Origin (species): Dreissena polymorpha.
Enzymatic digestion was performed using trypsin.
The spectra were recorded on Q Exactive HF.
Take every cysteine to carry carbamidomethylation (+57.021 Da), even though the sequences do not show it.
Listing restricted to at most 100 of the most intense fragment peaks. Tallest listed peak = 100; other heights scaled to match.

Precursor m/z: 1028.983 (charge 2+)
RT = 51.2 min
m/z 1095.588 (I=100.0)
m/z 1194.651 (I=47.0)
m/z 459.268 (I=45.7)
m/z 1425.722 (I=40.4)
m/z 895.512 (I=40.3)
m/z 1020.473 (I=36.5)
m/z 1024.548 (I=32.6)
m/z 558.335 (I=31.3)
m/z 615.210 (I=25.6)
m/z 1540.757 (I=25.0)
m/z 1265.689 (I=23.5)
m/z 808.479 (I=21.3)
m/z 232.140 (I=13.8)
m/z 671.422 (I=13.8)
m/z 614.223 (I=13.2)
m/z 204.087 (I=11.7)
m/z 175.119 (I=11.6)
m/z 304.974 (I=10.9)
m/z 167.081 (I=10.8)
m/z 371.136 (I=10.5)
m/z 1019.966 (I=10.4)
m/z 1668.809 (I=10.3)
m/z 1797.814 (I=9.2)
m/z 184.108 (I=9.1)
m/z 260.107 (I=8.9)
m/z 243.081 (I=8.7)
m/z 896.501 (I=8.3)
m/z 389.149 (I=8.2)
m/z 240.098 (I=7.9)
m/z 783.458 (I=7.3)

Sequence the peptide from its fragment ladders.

Precursor m/z = 1028.983, charge = 2+, neutral mass = 2055.951 Da.

y ions, from the C-terminus, starting at water plus a proton (19.018):
y1 175.119: +156.101 = R
y2 232.140: +57.021 = G
y4 459.268: +227.128 = a gap that may be A + R, or L/I + N, or Q + V (this step gives no order)
y5 558.335: +99.067 = V
y6 671.422: +113.087 = L/I
y7 808.479: +137.057 = H
y8 895.512: +87.033 = S
y9 1024.548: +129.036 = E
y10 1095.588: +71.040 = A
y11 1194.651: +99.063 = V
y12 1265.689: +71.038 = A
y13 1425.722: +160.033 = C(+57.02)
y14 1540.757: +115.035 = D
y15 1668.809: +128.052 = Q
Difference between MH+ and the last y ion: 388.15 = a stretch of undetermined residues

b ladder as read from the N-terminus, with a proton (1.007) as the base:
b2 260.107: +259.100 = a gap that may be C(+57.02) + V, or M + Q (this step gives no order)
b3 389.149: +129.042 = E

Together the steps give <259.100>EQDCAVAESHLV<227.128>GR, with each open stretch written as its mass. Leu and Ile weigh the same, so both are written L.

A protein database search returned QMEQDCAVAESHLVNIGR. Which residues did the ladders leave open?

- QM: calculated 259.099, observed 259.100
- NI: calculated 227.127, observed 227.128
The peptide's calculated mass is 2055.947 Da.

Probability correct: 0.99
Peak assignments:
ion	m/z
y10	1095.588
y11	1194.651
y4	459.268
y13	1425.722
y8	895.512
precursor-NH3++	1020.473
y9	1024.548
y5	558.335
b5-NH3	615.210
y14	1540.757
y12	1265.689
y7	808.479
y2	232.140
y6	671.422
b5-H2O	614.223
y1	175.119
b3-H2O	371.136
precursor-H2O++	1019.966
y15	1668.809
b2	260.107
b2-NH3	243.081
b3	389.149